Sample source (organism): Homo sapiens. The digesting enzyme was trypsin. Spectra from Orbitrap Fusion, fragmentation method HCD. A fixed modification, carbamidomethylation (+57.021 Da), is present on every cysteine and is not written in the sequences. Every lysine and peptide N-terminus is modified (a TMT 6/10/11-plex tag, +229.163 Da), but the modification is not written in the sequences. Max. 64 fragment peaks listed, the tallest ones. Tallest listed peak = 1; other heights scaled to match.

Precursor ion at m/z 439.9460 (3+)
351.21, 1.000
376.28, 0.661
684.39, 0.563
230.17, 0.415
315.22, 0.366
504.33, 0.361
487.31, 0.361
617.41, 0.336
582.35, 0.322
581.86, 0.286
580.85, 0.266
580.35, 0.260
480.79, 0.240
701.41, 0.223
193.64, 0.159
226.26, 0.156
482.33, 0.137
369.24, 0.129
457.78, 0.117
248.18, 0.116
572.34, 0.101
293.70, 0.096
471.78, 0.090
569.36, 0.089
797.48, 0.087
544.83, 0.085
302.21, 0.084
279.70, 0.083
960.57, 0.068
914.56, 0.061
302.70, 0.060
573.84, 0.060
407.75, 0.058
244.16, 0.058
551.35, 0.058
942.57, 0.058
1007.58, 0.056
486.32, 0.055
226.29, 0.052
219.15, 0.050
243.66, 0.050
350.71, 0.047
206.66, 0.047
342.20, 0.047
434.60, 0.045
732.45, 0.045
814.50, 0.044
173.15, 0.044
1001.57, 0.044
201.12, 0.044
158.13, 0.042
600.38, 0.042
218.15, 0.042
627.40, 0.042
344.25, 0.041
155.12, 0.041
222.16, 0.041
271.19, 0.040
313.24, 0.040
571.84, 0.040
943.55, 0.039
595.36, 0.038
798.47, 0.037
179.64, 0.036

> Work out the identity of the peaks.
376.28: y1
504.33: y2
617.41: y3
732.45: y4
193.64: b1++
293.70: b3++
701.41: b4
351.21: b4++
814.50: b5
407.75: b5++
942.57: b6
471.78: b6++
486.32: y2-H2O
487.31: y2-NH3
244.16: y2-NH3++
600.38: y3-NH3
914.56: y6-H2O
457.78: y6-H2O++
482.33: b2-NH3
569.36: b3-NH3
684.39: b4-NH3
342.20: b4-H2O++
797.48: b5-NH3
201.12: internal LS
230.17: tag ion

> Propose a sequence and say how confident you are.
* RLSDLQK, 0.98

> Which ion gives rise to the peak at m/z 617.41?
The peak at m/z 617.41 belongs to y3, i.e. the last 3 residues (LQK), charge 1+.